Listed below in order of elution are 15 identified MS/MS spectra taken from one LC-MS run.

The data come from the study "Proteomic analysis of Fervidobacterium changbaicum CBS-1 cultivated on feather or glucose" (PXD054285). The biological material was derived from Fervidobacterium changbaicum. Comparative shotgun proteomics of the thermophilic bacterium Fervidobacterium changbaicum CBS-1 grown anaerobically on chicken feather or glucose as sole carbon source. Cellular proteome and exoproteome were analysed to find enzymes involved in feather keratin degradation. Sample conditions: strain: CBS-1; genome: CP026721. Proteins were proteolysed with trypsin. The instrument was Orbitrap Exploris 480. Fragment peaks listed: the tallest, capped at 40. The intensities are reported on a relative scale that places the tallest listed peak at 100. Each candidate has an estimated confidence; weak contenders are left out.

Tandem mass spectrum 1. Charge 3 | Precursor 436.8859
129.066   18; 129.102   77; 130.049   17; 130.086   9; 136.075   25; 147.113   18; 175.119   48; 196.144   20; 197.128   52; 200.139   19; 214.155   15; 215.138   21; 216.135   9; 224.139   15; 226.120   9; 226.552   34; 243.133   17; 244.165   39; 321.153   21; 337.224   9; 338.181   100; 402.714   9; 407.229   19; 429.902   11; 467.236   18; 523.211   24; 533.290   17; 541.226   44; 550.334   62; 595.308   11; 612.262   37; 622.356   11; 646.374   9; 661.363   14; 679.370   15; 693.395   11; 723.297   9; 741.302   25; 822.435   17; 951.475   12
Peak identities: {"175.119": "y1+ +R", "338.181": "y2+ +Y", "550.334": "y4+ +LV", "679.370": "y5+ +E", "321.153": "y2-NH3+", "661.363": "y5-H2O+", "541.226": "b5-H2O+", "612.262": "b6-H2O+", "741.302": "b7-H2O+", "215.138": "int EL-CO", "243.133": "int EL", "136.075": "Y immonium"}
Proposed peptide: EGDKEAELVYR, probability 90%
Formula: C56H89N15O21 | Error: +0.1 ppm | Matched intensity: 44% | Protein: Probable butyrate kinase (buk, A0ABX5QPX2) | Location: 264-274 | Measured neutral mass: 1307.636 Da
Looks chimeric with: QIIEEASKYPK, 3+, precursor 435.91. Ions: y1+ 147.113, y2+ 244.165, y3+ 407.229, y5+ 622.356, y6+ 693.395, y7+ 822.435, y8+ 951.475

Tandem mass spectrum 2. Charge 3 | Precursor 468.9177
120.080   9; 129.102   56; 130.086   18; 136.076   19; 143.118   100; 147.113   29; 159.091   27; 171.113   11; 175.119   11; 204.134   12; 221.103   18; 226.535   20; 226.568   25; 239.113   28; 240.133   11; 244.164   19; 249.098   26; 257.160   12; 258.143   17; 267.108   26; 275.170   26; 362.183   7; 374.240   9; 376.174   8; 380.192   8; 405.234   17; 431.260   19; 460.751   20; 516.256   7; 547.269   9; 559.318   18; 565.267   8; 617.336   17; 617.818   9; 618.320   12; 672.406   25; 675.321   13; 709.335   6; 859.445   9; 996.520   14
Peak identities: {"147.113": "y1+ +K", "275.170": "y2+ +Q", "374.240": "y3+ +V", "431.260": "y4+ +G", "617.336": "y5+ +W", "996.520": "y8+ +HEL", "617.818": "y10++ +TH", "171.113": "b2+ +GI", "675.321": "b6+", "516.256": "b9++ +LWG", "129.102": "y1-H2O+", "130.086": "y1-NH3+", "257.160": "y2-H2O+", "258.143": "y2-NH3+", "143.118": "a2+", "244.164": "a3+", "221.103": "int TH-H2O", "239.113": "int TH", "249.098": "int HE-H2O", "267.108": "int HE", "362.183": "int HEL-H2O", "376.174": "int THH", "380.192": "int HEL", "159.091": "W immonium", "618.320": "y10++ isotope"}
Proposed peptide: GITHHELWGVQK, probability 99%
Formula: C64H97N19O17 | Error: +0.2 ppm | Matched intensity: 71% | Protein: Membrane protein insertase YidC (yidC, A0ABX5QRQ3) | Location: 434-445 | Measured neutral mass: 1403.731 Da

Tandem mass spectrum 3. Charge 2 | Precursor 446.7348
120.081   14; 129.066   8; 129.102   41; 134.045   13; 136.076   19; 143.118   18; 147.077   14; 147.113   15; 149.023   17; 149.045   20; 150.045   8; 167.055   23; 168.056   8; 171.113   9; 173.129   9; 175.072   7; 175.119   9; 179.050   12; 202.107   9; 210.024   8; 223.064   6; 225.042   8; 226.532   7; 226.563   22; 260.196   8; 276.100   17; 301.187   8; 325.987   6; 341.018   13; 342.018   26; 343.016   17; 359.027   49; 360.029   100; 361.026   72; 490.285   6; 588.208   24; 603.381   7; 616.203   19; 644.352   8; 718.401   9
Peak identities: {"147.113": "y1+ +K", "260.196": "y2+ +L", "490.285": "y4+ +TE", "603.381": "y5+ +L", "718.401": "y6+ +D", "175.072": "b2+ +SS", "129.102": "y1-H2O+", "147.077": "a2+"}
Proposed peptide: SSDLTELK, probability 90%
Formula: C37H65N9O16 | Error: +0.1 ppm | Matched intensity: 15% | Protein: Response regulator (CBS1_06460, A0ABX5QSB7) | Location: 103-110 | Measured neutral mass: 891.455 Da

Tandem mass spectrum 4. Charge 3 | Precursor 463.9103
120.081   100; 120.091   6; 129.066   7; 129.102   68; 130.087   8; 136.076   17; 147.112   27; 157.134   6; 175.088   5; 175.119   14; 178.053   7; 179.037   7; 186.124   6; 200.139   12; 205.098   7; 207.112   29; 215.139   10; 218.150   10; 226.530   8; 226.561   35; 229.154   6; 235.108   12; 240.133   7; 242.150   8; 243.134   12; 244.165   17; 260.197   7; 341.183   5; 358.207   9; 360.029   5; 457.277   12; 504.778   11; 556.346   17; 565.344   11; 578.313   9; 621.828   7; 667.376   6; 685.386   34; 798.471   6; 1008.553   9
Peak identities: {"147.112": "y1+ +K", "218.150": "y2+ +A", "565.344": "y5+ +PIH", "1008.553": "y9+", "504.778": "y9++", "578.313": "y10++ +F", "621.828": "y11++ +S", "235.108": "b2+ +FS", "129.102": "y1-H2O+", "130.087": "y1-NH3+", "200.139": "y2-H2O+", "207.112": "a2+", "120.081": "F immonium"}
Proposed peptide: FSFGEEKPIHAK, probability 99%
Formula: C65H96N16O18 | Error: +0.2 ppm | Matched intensity: 52% | Protein: 2-C-methyl-D-erythritol 2,4-cyclodiphosphate synthase (ispF, A0AAE5XCH9) | Location: 152-163 | Measured neutral mass: 1388.709 Da

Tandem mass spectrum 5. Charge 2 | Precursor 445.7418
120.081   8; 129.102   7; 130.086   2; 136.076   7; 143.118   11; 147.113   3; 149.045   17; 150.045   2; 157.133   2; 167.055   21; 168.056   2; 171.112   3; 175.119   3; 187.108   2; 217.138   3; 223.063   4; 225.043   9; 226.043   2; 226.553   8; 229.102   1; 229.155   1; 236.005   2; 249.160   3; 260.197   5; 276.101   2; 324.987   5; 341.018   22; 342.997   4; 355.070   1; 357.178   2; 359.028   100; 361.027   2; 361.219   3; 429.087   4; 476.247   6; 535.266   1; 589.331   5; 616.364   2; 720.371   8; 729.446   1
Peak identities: {"175.119": "y1+ +R", "361.219": "y3+ +VS", "476.247": "y4+ +D", "589.331": "y5+ +I", "720.371": "y6+ +M", "171.112": "b2+ +GI", "143.118": "a2+"}
Proposed peptide: GIMIDVSR, probability 90%
Formula: C37H67N11O12S | Error: -0.1 ppm | Matched intensity: 13% | Protein: Glycoside hydrolase (CBS1_09440, A0ABX5QUG4) | Location: 133-140 | Measured neutral mass: 889.469 Da

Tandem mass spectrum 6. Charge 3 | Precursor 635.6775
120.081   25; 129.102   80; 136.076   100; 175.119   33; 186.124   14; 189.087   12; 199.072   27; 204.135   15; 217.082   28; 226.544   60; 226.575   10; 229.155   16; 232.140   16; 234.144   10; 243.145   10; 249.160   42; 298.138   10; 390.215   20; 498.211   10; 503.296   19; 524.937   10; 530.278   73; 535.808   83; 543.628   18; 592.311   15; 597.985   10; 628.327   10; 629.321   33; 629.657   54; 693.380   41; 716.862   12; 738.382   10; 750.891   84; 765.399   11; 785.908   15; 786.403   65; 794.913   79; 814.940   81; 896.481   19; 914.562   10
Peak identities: {"175.119": "y1+ +R", "535.808": "y9++", "693.380": "y12++ +SID", "750.891": "y13++ +D", "814.940": "y14++ +K", "543.628": "y14+++", "597.985": "y15+++ +Y", "249.160": "a2+", "136.076": "Y immonium"}
Proposed peptide: LYKDSIDLRDNNIGIR, probability 90%
Formula: C82H137N25O27 | Error: -0.5 ppm | Matched intensity: 38% | Protein: Uncharacterized protein (CBS1_04960, A0ABX5QRW9) | Location: 396-411 | Measured neutral mass: 1904.011 Da

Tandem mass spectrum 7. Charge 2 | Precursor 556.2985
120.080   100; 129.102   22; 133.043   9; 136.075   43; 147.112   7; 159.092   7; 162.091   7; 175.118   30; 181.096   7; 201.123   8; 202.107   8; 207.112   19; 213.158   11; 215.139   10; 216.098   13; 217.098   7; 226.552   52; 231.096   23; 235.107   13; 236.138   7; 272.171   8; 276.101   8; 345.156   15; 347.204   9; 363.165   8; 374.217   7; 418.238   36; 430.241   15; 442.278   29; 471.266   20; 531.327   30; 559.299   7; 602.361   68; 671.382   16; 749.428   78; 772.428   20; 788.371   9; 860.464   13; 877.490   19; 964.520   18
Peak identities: {"175.118": "y1+ +R", "347.204": "y3+ +AT", "418.238": "y4+ +A", "531.327": "y5+ +L", "602.361": "y6+ +A", "749.428": "y7+ +F", "877.490": "y8+ +Q", "964.520": "y9+ +S", "235.107": "b2+ +FS", "363.165": "b3+ +Q", "860.464": "y8-NH3+", "430.241": "y8-H2O++", "217.098": "b2-H2O+", "345.156": "b3-H2O+", "207.112": "a2+", "216.098": "int SQ", "120.080": "F immonium"}
Proposed peptide: FSQFALAATR, probability 99%
Formula: C51H78N14O14 | Error: +0.2 ppm | Matched intensity: 59% | Protein: 3-oxoacyl-[acyl-carrier-protein] synthase 2 (fabF, A0ABX5QQF9) | Location: 73-82 | Measured neutral mass: 1110.582 Da

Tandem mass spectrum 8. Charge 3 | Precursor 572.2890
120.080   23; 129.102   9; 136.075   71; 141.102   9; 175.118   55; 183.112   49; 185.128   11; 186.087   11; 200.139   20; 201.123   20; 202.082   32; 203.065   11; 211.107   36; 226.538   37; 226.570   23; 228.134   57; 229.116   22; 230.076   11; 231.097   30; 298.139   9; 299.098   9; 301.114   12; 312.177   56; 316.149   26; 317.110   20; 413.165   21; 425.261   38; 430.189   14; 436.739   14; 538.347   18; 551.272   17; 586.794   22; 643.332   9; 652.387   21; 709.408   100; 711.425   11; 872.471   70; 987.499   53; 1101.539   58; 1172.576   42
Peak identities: {"175.118": "y1+ +R", "312.177": "y2+ +H", "425.261": "y3+ +L", "538.347": "y4+ +L", "652.387": "y5+ +N", "709.408": "y6+ +G", "872.471": "y7+ +Y", "436.739": "y7++", "987.499": "y8+ +D", "1101.539": "y9+ +N", "551.272": "y9++", "1172.576": "y10+ +A", "586.794": "y10++", "643.332": "y11++ +L", "228.134": "b2+ +LN", "430.189": "b4+ +SD", "211.107": "b2-NH3+", "298.139": "b3-NH3+", "413.165": "b4-NH3+", "200.139": "a2+", "185.128": "int LA", "186.087": "int AN", "201.123": "int DL-CO", "202.082": "int NS", "203.065": "int SD", "229.116": "int DL", "230.076": "int ND", "299.098": "int NSD-H2O", "301.114": "int AND", "316.149": "int SDL", "317.110": "int NSD", "136.075": "Y immonium"}
Proposed peptide: LNSDLANDYGNLLHR, probability 99%
Formula: C73H115N23O25 | Error: +1.0 ppm | Matched intensity: 84% | Protein: Methionine--tRNA ligase (metG, A0ABX5QQR1) | Location: 347-361 | Measured neutral mass: 1713.845 Da

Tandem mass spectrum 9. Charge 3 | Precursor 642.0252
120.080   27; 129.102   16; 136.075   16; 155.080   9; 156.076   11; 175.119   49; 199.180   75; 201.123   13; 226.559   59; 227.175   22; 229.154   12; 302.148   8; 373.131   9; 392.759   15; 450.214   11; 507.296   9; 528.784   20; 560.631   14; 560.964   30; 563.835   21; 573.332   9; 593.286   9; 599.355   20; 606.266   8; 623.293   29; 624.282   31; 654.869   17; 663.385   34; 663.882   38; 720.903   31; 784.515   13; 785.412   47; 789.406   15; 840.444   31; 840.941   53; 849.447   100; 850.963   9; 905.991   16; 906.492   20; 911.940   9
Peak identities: {"175.119": "y1+ +R", "784.515": "y6+", "392.759": "y6++", "507.296": "y8++ +ND", "563.835": "y9++ +L", "599.355": "y10++ +A", "663.385": "y11++ +Q", "720.903": "y12++ +D", "785.412": "y13++ +E", "849.447": "y14++ +Q", "905.991": "y15++ +I", "227.175": "b2+ +II", "654.869": "y11-NH3++", "840.444": "y14-H2O++", "840.941": "y14-NH3++", "199.180": "a2+", "663.882": "y11++ isotope", "906.492": "y15++ isotope"}
Proposed peptide: IIQEDQALNDNILLRR, probability 99%
Formula: C82H142N26O27 | Error: -0.0 ppm | Matched intensity: 62% | Protein: Nitroreductase (CBS1_09645, A0ABX5QU80) | Location: 143-158 | Measured neutral mass: 1923.054 Da

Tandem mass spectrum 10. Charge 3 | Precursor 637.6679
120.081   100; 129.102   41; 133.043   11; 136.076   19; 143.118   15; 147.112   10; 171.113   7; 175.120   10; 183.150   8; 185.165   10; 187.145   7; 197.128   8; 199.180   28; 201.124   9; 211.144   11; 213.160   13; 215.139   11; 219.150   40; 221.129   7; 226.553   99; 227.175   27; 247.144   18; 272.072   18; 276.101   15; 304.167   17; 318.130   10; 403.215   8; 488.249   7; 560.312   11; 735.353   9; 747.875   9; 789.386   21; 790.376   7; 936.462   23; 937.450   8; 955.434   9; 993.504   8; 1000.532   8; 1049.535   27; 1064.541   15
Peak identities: {"147.112": "y1+ +K", "993.504": "y8+", "1064.541": "y9+ +A", "747.875": "y13++", "247.144": "b2+ +VF", "304.167": "b3+ +G", "129.102": "y1-H2O+", "488.249": "y8-H2O++", "219.150": "a2+", "318.130": "int TTD", "120.081": "F immonium"}
Proposed peptide: VFGITTDIANM[Oxidation]ITDQKK, probability 90%
Formula: C83H139N21O28S | Error: -0.0 ppm | Matched intensity: 37% | Protein: ABC transporter permease (CBS1_02375, A0ABX5QQS1) | Location: 440-456 | Measured neutral mass: 1909.982 Da

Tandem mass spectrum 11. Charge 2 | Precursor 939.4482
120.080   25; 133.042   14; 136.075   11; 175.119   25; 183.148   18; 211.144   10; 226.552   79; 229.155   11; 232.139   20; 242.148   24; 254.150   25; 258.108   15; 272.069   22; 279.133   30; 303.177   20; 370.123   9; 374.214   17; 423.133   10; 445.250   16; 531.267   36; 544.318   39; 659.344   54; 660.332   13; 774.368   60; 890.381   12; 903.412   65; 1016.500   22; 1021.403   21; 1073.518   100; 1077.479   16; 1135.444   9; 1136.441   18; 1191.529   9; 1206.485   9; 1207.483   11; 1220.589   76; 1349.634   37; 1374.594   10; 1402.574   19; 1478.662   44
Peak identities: {"175.119": "y1+ +R", "232.139": "y2+ +G", "303.177": "y3+ +A", "374.214": "y4+ +A", "445.250": "y5+ +A", "544.318": "y6+ +V", "659.344": "y7+ +D", "774.368": "y8+ +D", "903.412": "y9+ +E", "1016.500": "y10+ +L", "1073.518": "y11+ +G", "1220.589": "y12+ +F", "1349.634": "y13+ +E", "1478.662": "y14+ +E", "254.150": "b3-H2O+", "242.148": "int LQ", "258.108": "int QE", "120.080": "F immonium"}
Proposed peptide: ASLQEEFGLEDDVAAAGR, probability 99%
Formula: C79H124N22O31 | Error: +0.8 ppm | Matched intensity: 63% | Protein: 4Fe-4S dicluster domain-containing protein (CBS1_01710, A0ABX5QQC3) | Location: 231-248 | Measured neutral mass: 1876.882 Da

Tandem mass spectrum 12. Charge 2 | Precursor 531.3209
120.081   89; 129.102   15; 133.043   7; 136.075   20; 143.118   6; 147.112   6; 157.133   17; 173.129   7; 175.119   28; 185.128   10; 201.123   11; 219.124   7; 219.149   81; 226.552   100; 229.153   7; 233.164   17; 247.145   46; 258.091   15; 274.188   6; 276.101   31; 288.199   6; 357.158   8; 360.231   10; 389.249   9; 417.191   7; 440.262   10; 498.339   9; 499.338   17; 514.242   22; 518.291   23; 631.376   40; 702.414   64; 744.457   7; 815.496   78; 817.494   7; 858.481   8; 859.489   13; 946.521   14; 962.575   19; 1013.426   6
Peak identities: {"175.119": "y1+ +R", "288.199": "y2+ +I", "389.249": "y3+ +T", "518.291": "y4+ +E", "631.376": "y5+ +I", "702.414": "y6+ +A", "815.496": "y7+ +L", "962.575": "y8+ +F", "247.145": "b2+ +VF", "360.231": "b3+ +L", "219.149": "a2+", "157.133": "int LA-CO", "185.128": "int LA", "120.081": "F immonium"}
Proposed peptide: VFLAIETIR, probability 99%
Formula: C50H84N12O13 | Error: -0.8 ppm | Matched intensity: 58% | Protein: DUF3883 domain-containing protein (CBS1_05165, A0ABX5QRZ6) | Location: 76-84 | Measured neutral mass: 1060.627 Da

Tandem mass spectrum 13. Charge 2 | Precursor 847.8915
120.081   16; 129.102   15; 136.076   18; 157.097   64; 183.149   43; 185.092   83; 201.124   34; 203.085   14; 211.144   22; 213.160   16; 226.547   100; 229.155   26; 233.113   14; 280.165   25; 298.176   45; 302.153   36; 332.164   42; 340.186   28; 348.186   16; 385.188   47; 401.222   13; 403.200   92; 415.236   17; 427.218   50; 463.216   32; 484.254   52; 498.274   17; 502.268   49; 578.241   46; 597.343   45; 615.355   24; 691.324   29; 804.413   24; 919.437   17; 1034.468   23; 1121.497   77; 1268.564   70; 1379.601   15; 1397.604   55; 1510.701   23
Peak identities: {"348.186": "y3+ +NSK", "463.216": "y4+ +D", "578.241": "y5+ +D", "691.324": "y6+ +L", "804.413": "y7+ +L", "919.437": "y8+ +D", "1034.468": "y9+ +D", "1121.497": "y10+ +S", "1268.564": "y11+ +F", "1397.604": "y12+ +E", "1510.701": "y13+ +I", "185.092": "b2+ +SP", "298.176": "b3+ +I", "427.218": "b4+ +E", "129.102": "y1-H2O+", "1379.601": "y12-H2O+", "280.165": "b3-H2O+", "157.097": "a2+", "183.149": "int PI-CO", "211.144": "int PI", "340.186": "int PIE", "120.081": "F immonium"}
Proposed peptide: SPIEFSDDLLDDNSK, probability 99%
Formula: C72H111N17O30 | Error: +0.1 ppm | Matched intensity: 56% | Protein: Cysteine--tRNA ligase (cysS, A0ABX5QPI2) | Location: 302-316 | Measured neutral mass: 1693.768 Da

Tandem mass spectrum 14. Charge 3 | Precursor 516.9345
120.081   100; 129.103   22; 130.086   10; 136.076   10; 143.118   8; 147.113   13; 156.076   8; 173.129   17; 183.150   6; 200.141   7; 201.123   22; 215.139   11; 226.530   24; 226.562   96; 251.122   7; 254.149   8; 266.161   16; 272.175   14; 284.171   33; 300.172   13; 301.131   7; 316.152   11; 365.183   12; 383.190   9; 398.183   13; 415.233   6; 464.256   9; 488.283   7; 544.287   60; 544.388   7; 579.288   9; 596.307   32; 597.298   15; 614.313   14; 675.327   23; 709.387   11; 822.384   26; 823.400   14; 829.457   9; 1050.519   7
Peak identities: {"147.113": "y1+ +K", "284.171": "y2+ +H", "544.287": "y4+ +PY", "675.327": "y5+ +M", "614.313": "b6+", "129.103": "y1-H2O+", "130.086": "y1-NH3+", "266.161": "y2-H2O+", "383.190": "b4-NH3+", "596.307": "b6-H2O+", "709.387": "b7-H2O+", "173.129": "int TV-CO", "201.123": "int TV", "215.139": "int LT", "301.131": "int YH", "316.152": "int TVD", "398.183": "int PYH", "120.081": "F immonium", "136.076": "Y immonium"}
Proposed peptide: QGLTVDIFMPYHK, probability 99%
Formula: C72H109N17O19S | Error: +0.7 ppm | Matched intensity: 58% | Protein: Glycogen synthase (glgA, A0ABX5QPQ4) | Location: 33-45 | Measured neutral mass: 1547.782 Da

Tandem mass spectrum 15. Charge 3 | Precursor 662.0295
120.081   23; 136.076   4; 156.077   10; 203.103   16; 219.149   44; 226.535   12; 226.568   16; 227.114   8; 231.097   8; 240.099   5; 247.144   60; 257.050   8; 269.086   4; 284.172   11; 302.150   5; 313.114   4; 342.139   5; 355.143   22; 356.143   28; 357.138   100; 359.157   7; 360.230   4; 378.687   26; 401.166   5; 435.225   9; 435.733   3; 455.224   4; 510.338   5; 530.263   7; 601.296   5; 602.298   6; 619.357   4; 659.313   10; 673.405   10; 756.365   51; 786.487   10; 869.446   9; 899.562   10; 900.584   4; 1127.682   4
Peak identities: {"284.172": "y2+ +HK", "510.338": "y4+ +LL", "673.405": "y5+ +Y", "786.487": "y6+ +I", "899.562": "y7+ +L", "1127.682": "y9+ +DI", "231.097": "b2+ +TE", "359.157": "b3+ +Q", "203.103": "a2+", "136.076": "Y immonium"}
Proposed peptide: TEQLEQQDILIYLLHK, probability 99%
Formula: C90H146N22O28 | Error: -0.5 ppm | Matched intensity: 14% | Protein: NAD(P)H-dependent oxidoreductase subunit E (CBS1_03030, A0ABX5QUL9) | Location: 15-30 | Measured neutral mass: 1983.067 Da